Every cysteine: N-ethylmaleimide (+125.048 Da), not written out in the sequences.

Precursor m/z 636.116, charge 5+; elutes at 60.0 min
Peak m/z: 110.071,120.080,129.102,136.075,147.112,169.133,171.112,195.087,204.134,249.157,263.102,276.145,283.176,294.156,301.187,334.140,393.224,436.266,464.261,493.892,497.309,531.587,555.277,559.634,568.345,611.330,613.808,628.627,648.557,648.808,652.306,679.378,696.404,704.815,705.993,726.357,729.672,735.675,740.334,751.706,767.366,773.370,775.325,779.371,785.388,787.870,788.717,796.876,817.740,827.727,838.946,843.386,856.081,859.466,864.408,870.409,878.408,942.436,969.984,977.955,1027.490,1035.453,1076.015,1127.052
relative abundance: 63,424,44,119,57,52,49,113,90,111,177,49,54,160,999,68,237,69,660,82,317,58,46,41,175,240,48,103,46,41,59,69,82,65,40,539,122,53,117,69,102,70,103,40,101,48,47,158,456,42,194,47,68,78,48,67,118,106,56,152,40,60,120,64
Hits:
1. HGVVAFDPTGEQFDPNRHEALYQAPVPGK: secure
PTMs: none
Chemical formula: C143H210N40O43
Matched intensity: 75%
Bonds covered: 17 of 28
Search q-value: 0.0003
Precursor neutral mass: 3175.544 Da
Order not shown by the fragments: H1-G2, G10-D14, P15-A20, P25-V26
Peak identities: {"H immonium": 110.071, "F immonium": 120.080, "y(1)-H2O+": 129.102, "Y immonium": 136.075, "y(1)+": 147.112, "internal VA": 171.112, "b(2)+": 195.087, "y(2)+": 204.134, "y(5)++": 249.157, "internal FD": 263.102, "b(3)-H2O+": 276.145, "y(3)-H2O+": 283.176, "b(3)+": 294.156, "y(3)+": 301.187, "internal AFD": 334.140, "b(4)+": 393.224, "a(5)+": 436.266, "b(5)+": 464.261, "y(5)+": 497.309, "y(15)+++": 559.634, "y(6)+": 568.345, "b(6)+": 611.330, "y(7)-NH3+": 679.378, "y(7)+": 696.404, "b(7)+": 726.357, "b(20)+++": 735.675, "y(20)+++": 751.706, "b(21)+++": 773.370, "y(21)+++": 785.388, "y(22)+++": 817.740, "b(22)+++": 827.727, "y(15)++": 838.946, "y(23)+++": 856.081, "y(8)+": 859.466, "b(23)+++": 870.409, "y(20)++": 1127.052}

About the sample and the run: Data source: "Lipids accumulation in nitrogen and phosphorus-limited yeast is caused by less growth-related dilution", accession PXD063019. The study covers Yarrowia lipolytica and Rhodotorula toruloides. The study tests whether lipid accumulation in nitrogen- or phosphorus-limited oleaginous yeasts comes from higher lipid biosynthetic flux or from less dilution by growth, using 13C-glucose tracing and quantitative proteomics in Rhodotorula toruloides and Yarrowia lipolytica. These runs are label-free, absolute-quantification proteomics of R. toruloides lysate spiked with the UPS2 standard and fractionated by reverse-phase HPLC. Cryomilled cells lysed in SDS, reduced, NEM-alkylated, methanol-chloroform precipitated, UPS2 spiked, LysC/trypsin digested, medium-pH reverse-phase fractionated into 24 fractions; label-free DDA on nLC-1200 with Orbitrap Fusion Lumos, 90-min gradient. Sample details: strain: IFO0880; material: cells; method: label-free data-dependent acquisition, Orbitrap Fusion Lumos. Protease used: trypsin. Fragmentation: HCD.